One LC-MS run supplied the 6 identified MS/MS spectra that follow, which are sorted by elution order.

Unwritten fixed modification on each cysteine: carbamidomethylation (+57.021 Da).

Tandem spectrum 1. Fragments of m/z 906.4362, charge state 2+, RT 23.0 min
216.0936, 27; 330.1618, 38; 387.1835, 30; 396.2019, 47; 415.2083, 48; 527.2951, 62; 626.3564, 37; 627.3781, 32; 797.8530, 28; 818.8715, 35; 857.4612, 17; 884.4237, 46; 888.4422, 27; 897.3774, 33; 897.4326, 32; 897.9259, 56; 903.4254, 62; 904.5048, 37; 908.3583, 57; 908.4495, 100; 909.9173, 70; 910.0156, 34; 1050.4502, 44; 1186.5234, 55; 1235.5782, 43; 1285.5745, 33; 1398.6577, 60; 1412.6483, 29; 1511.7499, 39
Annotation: 527.2951 b4, 1398.6577 y12, 897.9259 parent-NH3^2, 1186.5234 y10, 396.2019 b3-H2O, 1235.5782 b10, 1511.7499 y13, 626.3564 b5, 1285.5745 y11, 897.4326 parent-H2O^2
Sequences that fit:
- HYLLVHDNQDATTER (confidence 0.90)
PTMs: none
Precursor mass error: -1.1 ppm
Bonds covered: 5 of 14
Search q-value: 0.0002
Measured neutral mass: 1810.858 Da
Order not fixed by the main ion series: H1-Y2, H6-D10, A11-R15

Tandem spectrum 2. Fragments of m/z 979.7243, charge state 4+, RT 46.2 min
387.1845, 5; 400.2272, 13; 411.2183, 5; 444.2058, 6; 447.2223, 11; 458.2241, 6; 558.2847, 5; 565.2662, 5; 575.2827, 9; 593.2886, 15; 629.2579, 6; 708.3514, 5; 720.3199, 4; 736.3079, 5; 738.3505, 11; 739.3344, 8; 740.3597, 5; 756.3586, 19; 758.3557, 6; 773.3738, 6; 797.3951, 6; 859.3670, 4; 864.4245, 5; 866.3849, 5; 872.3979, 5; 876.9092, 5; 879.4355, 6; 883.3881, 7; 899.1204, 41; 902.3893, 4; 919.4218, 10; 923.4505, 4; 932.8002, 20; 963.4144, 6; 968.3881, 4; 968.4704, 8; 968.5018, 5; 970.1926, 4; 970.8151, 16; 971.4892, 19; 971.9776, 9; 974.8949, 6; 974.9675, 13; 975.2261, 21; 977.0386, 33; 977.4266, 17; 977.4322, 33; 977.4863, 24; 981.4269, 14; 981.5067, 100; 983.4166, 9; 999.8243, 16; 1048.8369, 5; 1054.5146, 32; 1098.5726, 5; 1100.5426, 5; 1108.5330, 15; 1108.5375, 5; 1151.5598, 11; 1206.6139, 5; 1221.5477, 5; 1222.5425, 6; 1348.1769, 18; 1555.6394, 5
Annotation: 899.1204 y26^3, 975.2261 parent-H2O^4, 932.8002 y27^3, 756.3586 b6, 1348.1769 y26^2, 999.8243 y29^3, 970.8151 y28^3, 593.2886 b5, 1108.5330 y31^3, 738.3505 b6-H2O, 447.2223 b4-H2O, 919.4218 b7, 575.2827 b5-H2O, 739.3344 b6-NH3, 1222.5425 b10 M+1, 1100.5426 y21^2, 387.1845 y7^2, 565.2662 y5, 1221.5477 b10, 902.3893 b7-NH3
Sequences that fit:
- SIYTQYYSNTPSTPLSTASPYHSPSVSLIHASPSM[Oxidation]K (confidence 0.90)
PTMs: oxidation on M35
Precursor mass error: +0.2 ppm
Bonds covered: 9 of 35
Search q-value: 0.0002
Measured neutral mass: 3914.868 Da
Order not fixed by the main ion series: S1-Q5, P11-L15, S16-I29, H30-A31, S32-K36

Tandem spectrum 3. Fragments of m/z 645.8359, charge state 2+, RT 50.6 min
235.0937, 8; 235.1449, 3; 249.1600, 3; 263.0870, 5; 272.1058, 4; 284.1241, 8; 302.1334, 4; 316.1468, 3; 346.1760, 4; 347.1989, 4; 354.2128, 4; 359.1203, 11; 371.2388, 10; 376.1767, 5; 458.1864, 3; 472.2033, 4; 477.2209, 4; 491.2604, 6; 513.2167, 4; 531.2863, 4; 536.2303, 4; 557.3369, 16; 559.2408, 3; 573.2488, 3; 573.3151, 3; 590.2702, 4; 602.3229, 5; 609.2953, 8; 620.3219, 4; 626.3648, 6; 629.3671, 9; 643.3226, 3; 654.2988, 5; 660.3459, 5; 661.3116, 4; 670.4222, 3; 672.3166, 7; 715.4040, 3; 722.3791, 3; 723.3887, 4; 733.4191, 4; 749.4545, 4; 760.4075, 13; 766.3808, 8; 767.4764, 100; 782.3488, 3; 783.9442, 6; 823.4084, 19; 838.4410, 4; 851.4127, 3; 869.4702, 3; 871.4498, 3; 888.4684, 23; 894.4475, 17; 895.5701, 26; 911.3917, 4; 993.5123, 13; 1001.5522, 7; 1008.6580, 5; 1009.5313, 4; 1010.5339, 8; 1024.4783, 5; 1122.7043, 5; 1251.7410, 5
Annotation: 888.4684 y8, 760.4075 y7, 629.3671 y6, 1001.5522 y9, 272.1058 b3-H2O, 871.4498 y8-NH3
Sequences that fit:
- ASMIQMAAQALR (confidence 0.90)
PTMs: none
Precursor mass error: -0.9 ppm
Bonds covered: 4 of 11
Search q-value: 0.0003
Measured neutral mass: 1289.657 Da
Order not fixed by the main ion series: A1-M3, A7-R12

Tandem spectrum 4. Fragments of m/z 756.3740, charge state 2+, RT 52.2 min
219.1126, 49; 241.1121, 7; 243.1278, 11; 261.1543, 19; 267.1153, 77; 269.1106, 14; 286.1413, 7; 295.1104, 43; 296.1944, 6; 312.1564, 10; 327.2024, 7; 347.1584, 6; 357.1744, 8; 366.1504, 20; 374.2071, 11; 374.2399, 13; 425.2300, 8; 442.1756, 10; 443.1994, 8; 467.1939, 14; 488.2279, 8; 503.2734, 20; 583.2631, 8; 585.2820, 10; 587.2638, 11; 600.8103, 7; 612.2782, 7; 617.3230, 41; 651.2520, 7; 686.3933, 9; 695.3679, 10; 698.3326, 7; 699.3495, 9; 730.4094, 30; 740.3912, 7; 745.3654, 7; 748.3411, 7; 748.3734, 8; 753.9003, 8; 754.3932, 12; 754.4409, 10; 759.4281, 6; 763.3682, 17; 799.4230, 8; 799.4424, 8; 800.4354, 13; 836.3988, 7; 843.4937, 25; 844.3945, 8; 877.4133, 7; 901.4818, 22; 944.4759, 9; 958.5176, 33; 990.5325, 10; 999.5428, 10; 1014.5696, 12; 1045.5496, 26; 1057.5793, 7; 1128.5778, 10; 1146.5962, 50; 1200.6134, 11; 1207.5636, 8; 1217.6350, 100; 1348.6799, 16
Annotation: 1217.6350 y11, 267.1153 a2, 1146.5962 y10, 295.1104 b2, 617.3230 y5, 958.5176 y8, 730.4094 y6, 1045.5496 y9, 843.4937 y7, 366.1504 b3, 503.2734 y4, 261.1543 y2, 1348.6799 y12, 467.1939 b4, 374.2399 y3, 1200.6134 y11-NH3, 1128.5778 y10-H2O, 357.1744 internal-LNE, 651.2520 b6-H2O, 600.8103 y11-NH3^2, 877.4133 b8-H2O
Sequences that fit:
- YMATSDLLNELNK (confidence 0.99)
PTMs: none
Precursor mass error: -0.2 ppm
Bonds covered: 11 of 12
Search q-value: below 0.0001
Measured neutral mass: 1510.733 Da
Order not fixed by the main ion series: N12-K13

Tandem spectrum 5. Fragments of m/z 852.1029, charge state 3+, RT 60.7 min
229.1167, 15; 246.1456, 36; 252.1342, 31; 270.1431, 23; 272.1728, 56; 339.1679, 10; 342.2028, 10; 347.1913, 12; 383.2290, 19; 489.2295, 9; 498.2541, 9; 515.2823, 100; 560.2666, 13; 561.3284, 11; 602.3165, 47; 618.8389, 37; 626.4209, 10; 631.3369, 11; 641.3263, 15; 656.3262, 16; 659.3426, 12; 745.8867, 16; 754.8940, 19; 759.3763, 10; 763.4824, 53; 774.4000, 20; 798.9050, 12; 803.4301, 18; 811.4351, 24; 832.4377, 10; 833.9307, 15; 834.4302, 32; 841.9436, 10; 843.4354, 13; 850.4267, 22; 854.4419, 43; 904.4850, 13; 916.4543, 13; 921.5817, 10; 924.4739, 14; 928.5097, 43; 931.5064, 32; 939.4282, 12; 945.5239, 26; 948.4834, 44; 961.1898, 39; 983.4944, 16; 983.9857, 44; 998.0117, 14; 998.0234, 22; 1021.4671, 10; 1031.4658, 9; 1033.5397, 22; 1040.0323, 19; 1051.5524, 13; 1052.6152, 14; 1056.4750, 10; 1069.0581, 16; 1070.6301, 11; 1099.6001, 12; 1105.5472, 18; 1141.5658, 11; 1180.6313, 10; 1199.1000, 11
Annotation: 272.1728 y2, 948.4834 y19^2, 834.4302 y17^2, 1033.5397 y21^2, 998.0234 y20^2, 1069.0581 y22^2, 641.3263 b8-H2O, 560.2666 b7, 659.3426 b8, 798.9050 y16^2, 631.3369 a8, 489.2295 b6
Sequences that fit:
- GVSSSAAVEVASMSAIAAAHGLSIDPR (confidence 0.90)
PTMs: none
Precursor mass error: +0.5 ppm
Bonds covered: 7 of 26
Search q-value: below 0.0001
Measured neutral mass: 2553.287 Da
Order not fixed by the main ion series: G1-S5, E9-V10, S12-D25, P26-R27

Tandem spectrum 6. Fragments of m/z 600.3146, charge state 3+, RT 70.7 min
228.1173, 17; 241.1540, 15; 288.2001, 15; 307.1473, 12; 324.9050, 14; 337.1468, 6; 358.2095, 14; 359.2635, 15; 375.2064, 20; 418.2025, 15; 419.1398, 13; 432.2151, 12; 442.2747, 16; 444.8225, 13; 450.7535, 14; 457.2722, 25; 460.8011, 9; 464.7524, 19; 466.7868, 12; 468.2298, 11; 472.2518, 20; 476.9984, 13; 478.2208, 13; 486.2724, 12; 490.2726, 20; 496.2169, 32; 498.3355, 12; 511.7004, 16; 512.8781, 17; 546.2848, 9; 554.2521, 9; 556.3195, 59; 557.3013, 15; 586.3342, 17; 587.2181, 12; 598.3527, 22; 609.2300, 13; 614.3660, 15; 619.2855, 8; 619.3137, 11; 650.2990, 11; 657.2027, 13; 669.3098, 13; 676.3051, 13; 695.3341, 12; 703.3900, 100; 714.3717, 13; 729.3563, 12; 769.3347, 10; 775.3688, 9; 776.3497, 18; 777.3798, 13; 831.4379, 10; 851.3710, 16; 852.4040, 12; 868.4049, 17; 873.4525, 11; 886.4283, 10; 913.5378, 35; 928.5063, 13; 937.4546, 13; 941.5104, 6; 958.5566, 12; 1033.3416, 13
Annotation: 703.3900 y6, 556.3195 y5, 913.5378 y8, 496.2169 b4, 457.2722 y8^2, 472.2518 internal-PIFN, 868.4049 b8-H2O, 442.2747 y4, 358.2095 internal-PIF, 769.3347 b7-H2O
Sequences that fit:
- FSNFFGSVPIFNIPGR (confidence 0.90)
PTMs: none
Precursor mass error: +1.0 ppm
Bonds covered: 5 of 15
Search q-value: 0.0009
Measured neutral mass: 1797.922 Da
Order not fixed by the main ion series: F1-F4, F5-V8, P9-I10, I13-R16

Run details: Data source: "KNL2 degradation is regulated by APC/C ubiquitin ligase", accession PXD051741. Sampled organism(s): Arabidopsis thaliana. Conditions of this sample: extract: IgG bead affinity purification, in-gel tryptic digest. Protease used: trypsin. For these measurements the instrument was maXis.